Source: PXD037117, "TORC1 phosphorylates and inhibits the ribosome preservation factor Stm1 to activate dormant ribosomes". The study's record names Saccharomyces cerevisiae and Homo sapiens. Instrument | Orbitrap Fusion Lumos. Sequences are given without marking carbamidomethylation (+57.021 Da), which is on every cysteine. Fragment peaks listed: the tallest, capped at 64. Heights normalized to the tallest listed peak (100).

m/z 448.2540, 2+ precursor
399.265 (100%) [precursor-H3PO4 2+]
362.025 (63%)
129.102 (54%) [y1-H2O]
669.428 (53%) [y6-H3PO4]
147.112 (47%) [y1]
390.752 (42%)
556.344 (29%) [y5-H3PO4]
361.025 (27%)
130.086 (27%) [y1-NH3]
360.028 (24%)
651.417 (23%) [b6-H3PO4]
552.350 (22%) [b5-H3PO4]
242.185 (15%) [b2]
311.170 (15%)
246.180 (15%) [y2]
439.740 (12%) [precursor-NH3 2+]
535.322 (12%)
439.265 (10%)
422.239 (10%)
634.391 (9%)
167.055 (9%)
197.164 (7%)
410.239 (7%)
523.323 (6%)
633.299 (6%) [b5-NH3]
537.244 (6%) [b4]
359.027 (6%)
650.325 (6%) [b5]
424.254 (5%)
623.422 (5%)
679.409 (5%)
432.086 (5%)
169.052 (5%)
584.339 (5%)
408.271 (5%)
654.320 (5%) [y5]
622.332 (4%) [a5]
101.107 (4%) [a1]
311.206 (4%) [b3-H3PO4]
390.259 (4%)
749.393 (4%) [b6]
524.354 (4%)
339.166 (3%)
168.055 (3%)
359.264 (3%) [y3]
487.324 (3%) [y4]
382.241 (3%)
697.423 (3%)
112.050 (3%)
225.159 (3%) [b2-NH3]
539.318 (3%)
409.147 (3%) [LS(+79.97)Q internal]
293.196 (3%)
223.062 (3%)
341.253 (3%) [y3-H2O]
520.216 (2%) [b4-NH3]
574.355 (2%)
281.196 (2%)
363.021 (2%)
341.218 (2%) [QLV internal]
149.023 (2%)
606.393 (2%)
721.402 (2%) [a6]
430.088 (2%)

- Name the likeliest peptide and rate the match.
    KLS(+79.97)QLVK | secure, 99%

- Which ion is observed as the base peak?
  The peak at m/z 399.265 comes from precursor-H3PO4 2+, that is, the whole peptide after loss of phosphoric acid.

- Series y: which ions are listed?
  y1, y2, y3, y4 and y5.

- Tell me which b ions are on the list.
  b2, b4, b5 and b6.